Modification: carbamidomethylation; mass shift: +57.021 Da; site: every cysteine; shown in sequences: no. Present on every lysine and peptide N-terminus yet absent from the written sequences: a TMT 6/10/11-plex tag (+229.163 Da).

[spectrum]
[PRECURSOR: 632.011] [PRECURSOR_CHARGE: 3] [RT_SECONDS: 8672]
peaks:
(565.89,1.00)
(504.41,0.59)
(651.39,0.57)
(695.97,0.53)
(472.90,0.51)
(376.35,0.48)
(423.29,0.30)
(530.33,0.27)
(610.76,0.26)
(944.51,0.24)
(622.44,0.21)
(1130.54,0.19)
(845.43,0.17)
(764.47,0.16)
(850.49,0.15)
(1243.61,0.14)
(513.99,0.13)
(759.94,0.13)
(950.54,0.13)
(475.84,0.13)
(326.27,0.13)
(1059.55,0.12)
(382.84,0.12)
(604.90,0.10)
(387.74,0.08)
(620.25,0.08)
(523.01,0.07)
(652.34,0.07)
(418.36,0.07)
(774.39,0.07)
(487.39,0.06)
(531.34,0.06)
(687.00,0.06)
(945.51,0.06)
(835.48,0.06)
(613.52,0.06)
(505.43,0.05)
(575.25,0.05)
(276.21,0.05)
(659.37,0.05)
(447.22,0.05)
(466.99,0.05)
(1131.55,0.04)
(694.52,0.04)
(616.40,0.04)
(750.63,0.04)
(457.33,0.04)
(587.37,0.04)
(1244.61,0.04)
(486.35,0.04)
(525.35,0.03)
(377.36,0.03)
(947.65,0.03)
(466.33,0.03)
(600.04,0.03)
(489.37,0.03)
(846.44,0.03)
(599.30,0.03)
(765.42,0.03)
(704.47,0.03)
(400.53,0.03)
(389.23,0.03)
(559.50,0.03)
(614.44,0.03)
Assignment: MAVQDAVDALM(+15.99)QK
Certainty: high, 99%
Calculated monoisotopic mass: 1893.0106 Da
Matched intensity: 80%
Bonds covered: 9 of 12
Source protein: Ran GTPase-activating protein 1 (RANGAP1, P46060)
Residues: 488-500
Neutral mass: 1893.011 Da
Order taken from the database: M1-Q4
Peaks accounted for:
  326.27 y3++
  376.35 y1
  377.36 y1 isotope
  382.84 y4++
  418.36 y5++
  423.29 b6++
  472.90 b7++
  475.84 y6++
  486.35 y2-H2O
  487.39 y2-NH3
  504.41 y2
  505.43 y2 isotope
  525.35 y7++
  530.33 b8++
  565.89 b9++
  622.44 b10++
  651.39 y3
  652.34 y3 isotope
  659.37 b4
  687.00 b11-H2O++
  695.97 b11++
  759.94 b12++
  764.47 y4
  765.42 y4 isotope
  774.39 b5
  835.48 y5
  845.43 b6
  846.44 b6 isotope
  944.51 b7
  945.51 b7 isotope
  950.54 y6
  1059.55 b8
  1130.54 b9
  1131.55 b9 isotope
  1243.61 b10
  1244.61 b10 isotope

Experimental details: Sample from Homo sapiens. Recorded for this sample: run type: fraction series; strain: Jurkat; material: cells; health: T-cell acute lymphoblastic leukemia cell line; time: 4 hours; tmt channels: vehicle (DMSO) x3, ALV1 1 µM, ALV2 1 µM; fraction: 4. The digestion used trypsin. Note that the data were acquired on Orbitrap Fusion Lumos with CID fragmentation. MS2 resolution: low (0.5 m/z tolerance).